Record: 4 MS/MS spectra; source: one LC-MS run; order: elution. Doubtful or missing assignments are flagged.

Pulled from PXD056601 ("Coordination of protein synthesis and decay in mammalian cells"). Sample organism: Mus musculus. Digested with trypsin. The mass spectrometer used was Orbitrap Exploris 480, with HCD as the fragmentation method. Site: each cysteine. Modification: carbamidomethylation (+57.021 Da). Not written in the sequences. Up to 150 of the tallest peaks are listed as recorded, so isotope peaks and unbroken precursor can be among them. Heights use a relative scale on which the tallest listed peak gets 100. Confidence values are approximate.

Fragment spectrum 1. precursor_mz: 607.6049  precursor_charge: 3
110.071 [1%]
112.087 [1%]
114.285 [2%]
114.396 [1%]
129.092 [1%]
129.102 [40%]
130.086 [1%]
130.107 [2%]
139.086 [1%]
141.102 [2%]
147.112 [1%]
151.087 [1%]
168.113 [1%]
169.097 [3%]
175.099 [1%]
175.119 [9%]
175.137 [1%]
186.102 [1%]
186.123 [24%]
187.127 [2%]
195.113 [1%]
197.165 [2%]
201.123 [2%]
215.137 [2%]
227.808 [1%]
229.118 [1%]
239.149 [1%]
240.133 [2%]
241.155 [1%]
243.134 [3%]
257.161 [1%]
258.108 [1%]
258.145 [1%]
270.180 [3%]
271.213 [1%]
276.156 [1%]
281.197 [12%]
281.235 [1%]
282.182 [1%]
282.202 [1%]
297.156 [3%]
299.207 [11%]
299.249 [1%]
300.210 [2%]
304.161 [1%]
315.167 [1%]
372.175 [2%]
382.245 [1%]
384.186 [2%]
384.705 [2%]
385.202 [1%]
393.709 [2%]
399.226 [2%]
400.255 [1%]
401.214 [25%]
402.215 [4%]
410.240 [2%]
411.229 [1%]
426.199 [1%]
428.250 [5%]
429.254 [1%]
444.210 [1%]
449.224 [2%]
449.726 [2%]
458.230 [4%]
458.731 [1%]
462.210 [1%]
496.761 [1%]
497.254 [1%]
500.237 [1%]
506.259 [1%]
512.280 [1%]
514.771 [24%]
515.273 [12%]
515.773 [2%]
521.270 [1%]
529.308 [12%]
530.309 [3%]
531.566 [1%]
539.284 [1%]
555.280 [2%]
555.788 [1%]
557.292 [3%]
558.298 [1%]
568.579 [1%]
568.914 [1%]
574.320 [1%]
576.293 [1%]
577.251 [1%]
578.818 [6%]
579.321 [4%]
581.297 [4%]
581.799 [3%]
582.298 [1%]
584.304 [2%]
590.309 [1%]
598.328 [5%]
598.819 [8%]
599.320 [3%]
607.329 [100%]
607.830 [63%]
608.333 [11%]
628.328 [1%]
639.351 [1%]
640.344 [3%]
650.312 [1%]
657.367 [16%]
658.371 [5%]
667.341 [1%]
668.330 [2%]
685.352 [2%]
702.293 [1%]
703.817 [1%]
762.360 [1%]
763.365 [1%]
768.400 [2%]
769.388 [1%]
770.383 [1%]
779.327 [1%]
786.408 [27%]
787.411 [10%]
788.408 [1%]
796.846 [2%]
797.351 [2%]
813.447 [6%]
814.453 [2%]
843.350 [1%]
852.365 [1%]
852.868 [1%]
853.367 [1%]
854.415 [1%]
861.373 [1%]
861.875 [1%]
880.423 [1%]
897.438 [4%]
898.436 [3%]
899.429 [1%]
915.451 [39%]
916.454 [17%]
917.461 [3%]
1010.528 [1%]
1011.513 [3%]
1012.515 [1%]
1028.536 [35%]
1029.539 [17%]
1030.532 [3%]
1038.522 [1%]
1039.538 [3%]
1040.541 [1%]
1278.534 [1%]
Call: VEGEKEEEEGKDGEEK (probable)
Share of listed intensity explained: 9%
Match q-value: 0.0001
Fragment annotation:
y(1)-H2O 129.102
a(2) 201.123
y(14)(2+) 796.846
y(1)-H2O iso1 130.107
y(14)(2+) iso1 797.351
y(15)(2+) 861.373
y(7) 762.360
y(15)-H2O(2+) 852.365
b(2) 229.118
y(15)(2+) iso1 861.875
a(3) 258.145
y(12)(2+) 703.817
y(5) 577.251
y(14)(3+) 531.566
y(15)-H2O(2+) iso1 852.868
y(11) 1278.534
y(2) 276.156
y(4) 462.210
y(4)-H2O 444.210
y(15)-H2O(2+) iso2 853.367
y(7) iso1 763.365
y(1)-NH3 130.086
y(1) 147.112
Another precursor seems to contribute: GKLEEQKPER (2+), giving y(1) 175.119, b(2) 186.123, b(3) 299.207, y(2) 304.161, y(3) 401.214, b(4) 428.250, y(4) 529.308, b(5) 557.292, y(5) 657.367, b(6) 685.352, y(6) 786.408, b(7) 813.447, y(7) 915.451, y(8) 1028.536, b(9) 1039.538

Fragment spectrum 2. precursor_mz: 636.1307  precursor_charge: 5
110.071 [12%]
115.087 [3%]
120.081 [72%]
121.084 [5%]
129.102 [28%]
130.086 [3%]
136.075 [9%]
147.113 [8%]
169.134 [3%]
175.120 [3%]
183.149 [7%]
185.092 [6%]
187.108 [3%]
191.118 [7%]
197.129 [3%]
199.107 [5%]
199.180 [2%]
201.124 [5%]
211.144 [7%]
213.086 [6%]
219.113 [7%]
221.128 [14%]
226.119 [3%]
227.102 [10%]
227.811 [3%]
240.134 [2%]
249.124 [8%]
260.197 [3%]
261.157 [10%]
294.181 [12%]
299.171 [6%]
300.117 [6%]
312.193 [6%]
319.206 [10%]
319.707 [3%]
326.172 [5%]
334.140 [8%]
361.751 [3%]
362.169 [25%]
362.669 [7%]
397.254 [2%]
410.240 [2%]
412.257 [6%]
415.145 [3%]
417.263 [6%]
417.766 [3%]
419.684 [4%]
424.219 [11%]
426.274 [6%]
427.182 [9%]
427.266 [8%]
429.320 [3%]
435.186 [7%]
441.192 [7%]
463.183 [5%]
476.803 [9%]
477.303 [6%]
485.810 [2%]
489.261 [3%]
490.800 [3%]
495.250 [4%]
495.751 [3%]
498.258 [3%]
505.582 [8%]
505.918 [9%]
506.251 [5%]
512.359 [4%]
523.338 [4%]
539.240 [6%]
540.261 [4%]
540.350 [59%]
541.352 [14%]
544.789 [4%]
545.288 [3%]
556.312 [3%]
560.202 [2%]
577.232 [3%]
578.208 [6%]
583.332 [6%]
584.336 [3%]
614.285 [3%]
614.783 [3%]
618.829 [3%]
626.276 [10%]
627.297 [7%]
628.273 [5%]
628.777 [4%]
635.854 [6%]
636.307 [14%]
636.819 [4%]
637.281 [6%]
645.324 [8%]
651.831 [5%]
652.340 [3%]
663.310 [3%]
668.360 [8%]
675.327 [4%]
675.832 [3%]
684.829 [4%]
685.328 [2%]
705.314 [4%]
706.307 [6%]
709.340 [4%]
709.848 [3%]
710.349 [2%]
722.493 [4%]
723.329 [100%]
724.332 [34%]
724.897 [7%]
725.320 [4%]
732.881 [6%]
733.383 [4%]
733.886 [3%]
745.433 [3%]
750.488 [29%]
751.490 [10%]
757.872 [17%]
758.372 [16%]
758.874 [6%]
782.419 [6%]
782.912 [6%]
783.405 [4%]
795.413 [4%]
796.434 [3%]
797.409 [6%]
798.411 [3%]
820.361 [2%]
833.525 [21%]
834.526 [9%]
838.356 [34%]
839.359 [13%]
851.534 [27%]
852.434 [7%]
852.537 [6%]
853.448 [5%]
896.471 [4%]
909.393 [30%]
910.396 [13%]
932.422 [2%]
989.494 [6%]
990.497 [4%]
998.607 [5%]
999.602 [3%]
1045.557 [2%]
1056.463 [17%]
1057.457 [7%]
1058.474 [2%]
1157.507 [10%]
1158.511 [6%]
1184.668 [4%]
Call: VPEVDIKDPKVDIDVPDVDVHGPDWHLK (probable)
Share of listed intensity explained: 17%
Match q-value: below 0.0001
Fragment annotation:
y(1)-H2O 129.102
y(13)(2+) 757.872
y(13)(2+) iso1 758.372
immonium H 110.071
y(13)(3+) iso1 505.918
y(13)(3+) 505.582
b(12)(2+) 668.360
y(1) 147.113
y(7) 852.434
b(13)(2+) 724.897
b(14)(2+) 782.419
y(4) 583.332
y(13)(2+) iso2 758.874
y(8) 989.494
b(3) 326.172
y(11)(2+) 651.831
y(13)(3+) iso2 506.251
y(12)(2+) 709.340
y(9)(2+) 544.789
b(5) 540.261
y(8)(2+) 495.250
y(6) 795.413
b(8) 896.471
y(8) iso1 990.497
y(12)(2+) iso1 709.848
b(2) 197.129
y(2) 260.197
y(9)(2+) iso1 545.288
y(1)-NH3 130.086
y(4) iso1 584.336
a(2) 169.134
y(8)(2+) iso1 495.751
y(12)(2+) iso2 710.349
y(3) 397.254
Another precursor seems to contribute: KQGLLPLTFADPSDYNK (3+), giving y(2) 261.157, y(3) 424.219, b(4) 427.266, b(5) 540.350, y(5) 626.276, y(6) 723.329, b(7) 750.488, y(7) 838.356, b(8) 851.534, y(8) 909.393, b(9) 998.607, y(9) 1056.463, y(10) 1157.507, b(11) 1184.668

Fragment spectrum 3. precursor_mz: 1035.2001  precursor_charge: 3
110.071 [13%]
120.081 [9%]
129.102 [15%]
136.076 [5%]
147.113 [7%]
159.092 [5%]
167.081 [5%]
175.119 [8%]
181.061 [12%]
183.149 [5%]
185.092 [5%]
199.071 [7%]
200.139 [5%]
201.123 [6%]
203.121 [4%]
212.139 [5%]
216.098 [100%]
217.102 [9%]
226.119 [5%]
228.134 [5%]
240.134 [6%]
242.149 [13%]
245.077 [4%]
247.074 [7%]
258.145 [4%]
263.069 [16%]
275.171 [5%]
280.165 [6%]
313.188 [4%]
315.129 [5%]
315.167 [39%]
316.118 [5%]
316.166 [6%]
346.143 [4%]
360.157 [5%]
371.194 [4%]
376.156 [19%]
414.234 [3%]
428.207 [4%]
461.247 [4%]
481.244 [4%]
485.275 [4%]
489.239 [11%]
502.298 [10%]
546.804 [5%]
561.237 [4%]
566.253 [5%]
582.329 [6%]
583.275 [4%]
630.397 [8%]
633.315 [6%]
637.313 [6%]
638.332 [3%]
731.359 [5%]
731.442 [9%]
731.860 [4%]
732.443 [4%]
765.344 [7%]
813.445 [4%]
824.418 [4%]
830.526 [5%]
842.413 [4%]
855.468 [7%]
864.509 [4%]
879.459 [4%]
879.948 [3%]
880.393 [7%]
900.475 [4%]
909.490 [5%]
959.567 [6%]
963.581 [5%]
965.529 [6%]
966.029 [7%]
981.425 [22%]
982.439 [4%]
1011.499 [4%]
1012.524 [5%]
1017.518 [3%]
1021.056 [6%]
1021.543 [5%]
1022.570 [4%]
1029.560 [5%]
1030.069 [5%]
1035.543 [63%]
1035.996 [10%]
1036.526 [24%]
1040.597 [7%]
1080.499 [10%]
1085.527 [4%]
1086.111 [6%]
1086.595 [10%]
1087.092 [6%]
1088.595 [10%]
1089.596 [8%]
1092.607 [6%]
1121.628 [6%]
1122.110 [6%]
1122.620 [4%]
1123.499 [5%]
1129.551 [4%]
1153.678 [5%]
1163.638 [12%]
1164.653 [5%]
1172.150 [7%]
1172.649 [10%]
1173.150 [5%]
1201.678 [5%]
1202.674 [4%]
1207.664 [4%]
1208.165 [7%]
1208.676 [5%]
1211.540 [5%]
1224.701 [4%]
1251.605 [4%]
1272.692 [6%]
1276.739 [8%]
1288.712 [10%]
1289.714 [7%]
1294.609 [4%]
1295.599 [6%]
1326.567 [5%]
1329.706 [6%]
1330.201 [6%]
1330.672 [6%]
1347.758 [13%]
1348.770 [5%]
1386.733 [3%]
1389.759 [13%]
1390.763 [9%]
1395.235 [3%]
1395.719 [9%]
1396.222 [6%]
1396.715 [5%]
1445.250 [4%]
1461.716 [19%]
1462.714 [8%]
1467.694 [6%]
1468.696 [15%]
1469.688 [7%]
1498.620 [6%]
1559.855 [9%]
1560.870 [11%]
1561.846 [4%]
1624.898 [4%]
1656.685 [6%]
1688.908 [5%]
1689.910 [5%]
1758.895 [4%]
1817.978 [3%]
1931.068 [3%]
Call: SQVMDEATALQLQEGLTSIEEVTKNLQK (confident)
Share of listed intensity explained: 38%
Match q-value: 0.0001
Fragment annotation:
b(2) 216.098
b(3) 315.167
y(1)-H2O 129.102
y(12) 1389.759
y(21)-NH3(2+) 1163.638
y(14) iso1 1560.870
y(11) 1288.712
y(9) 1088.595
y(4) 502.298
y(21)(2+) iso1 1172.649
y(14) 1559.855
y(12) iso1 1390.763
y(6) 731.442
b(2) iso1 217.102
y(9) iso1 1089.596
y(5) 630.397
y(1) 147.113
y(21)(2+) 1172.150
y(17)(2+) iso1 966.029
b(2)-NH3 199.071
y(22)(2+) iso1 1208.165
y(11) iso1 1289.714
y(24)(2+) iso1 1330.201
y(18)-NH3(2+) 1021.056
y(20)(2+) 1121.628
y(19)(2+) 1086.111
y(24)(2+) 1329.706
y(17)(2+) 965.529
y(18)(2+) 1029.560
y(22)(2+) iso2 1208.676
y(15) iso1 1689.910
internal QEG 315.129
y(15) 1688.908
y(21)(2+) iso2 1173.150
y(10) 1201.678
y(18)(2+) iso1 1030.069
y(2) 275.171
y(22)(2+) 1207.664
internal VMD 346.143
y(2)-NH3 258.145
internal ALQ 313.188
y(16)-NH3(2+) 900.475
y(10) iso1 1202.674
internal LQE 371.194
b(5) 561.237
y(6) iso1 732.443
y(4)-NH3 485.275
internal TALQ 414.234

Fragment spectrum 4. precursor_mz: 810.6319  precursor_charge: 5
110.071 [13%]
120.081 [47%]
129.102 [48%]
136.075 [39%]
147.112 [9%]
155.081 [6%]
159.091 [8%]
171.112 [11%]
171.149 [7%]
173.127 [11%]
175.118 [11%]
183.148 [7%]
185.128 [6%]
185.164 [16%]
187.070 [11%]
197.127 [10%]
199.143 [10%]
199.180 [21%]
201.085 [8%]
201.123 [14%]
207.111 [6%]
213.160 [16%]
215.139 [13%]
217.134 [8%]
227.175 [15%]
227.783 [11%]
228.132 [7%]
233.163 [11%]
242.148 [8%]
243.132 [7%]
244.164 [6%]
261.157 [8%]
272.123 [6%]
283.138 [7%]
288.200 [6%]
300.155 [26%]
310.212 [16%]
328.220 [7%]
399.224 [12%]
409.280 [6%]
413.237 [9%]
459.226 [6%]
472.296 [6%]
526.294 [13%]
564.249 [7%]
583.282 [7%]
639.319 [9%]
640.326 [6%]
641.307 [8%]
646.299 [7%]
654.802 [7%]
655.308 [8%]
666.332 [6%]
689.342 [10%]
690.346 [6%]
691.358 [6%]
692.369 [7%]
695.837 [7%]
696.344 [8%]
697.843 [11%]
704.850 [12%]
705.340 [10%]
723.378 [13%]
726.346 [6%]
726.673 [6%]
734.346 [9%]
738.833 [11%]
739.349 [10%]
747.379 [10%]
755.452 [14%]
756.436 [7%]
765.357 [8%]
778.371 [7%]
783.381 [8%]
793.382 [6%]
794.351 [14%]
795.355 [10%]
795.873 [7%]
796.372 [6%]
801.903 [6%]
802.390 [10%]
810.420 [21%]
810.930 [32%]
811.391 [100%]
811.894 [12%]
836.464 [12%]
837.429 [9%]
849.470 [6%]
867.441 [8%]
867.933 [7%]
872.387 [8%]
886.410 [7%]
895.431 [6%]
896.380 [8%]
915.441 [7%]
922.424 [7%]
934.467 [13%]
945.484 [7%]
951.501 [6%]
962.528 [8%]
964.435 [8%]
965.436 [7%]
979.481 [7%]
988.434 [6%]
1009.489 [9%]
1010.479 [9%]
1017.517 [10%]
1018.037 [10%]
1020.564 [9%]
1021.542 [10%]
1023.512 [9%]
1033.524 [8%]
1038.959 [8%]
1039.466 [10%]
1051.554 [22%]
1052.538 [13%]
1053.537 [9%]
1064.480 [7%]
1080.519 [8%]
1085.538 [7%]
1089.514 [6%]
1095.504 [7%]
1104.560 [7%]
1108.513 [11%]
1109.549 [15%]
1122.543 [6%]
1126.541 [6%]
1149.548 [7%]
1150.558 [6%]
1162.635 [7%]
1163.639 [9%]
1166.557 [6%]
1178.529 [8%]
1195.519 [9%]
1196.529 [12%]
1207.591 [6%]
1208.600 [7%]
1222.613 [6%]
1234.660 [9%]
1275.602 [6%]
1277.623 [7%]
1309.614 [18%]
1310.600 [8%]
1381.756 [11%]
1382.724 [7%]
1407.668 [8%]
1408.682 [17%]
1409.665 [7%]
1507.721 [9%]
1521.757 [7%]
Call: IITVPPFLAYGEEGDGKDIPGQASLVFDVALLDLHNPK (possible)
Fragment annotation:
y(1)-H2O 129.102
immonium F 120.081
immonium Y 136.075
a(2) 199.180
b(3)-H2O 310.212
b(2) 227.175
immonium H 110.071
y(6) 723.378
y(7) 836.464
y(12) 1381.756
y(9) 1020.564
y(1) 147.112
y(11) 1234.660
b(3) 328.220
b(21)(2+) 1085.538
y(2) 244.164
b(4)-H2O 409.280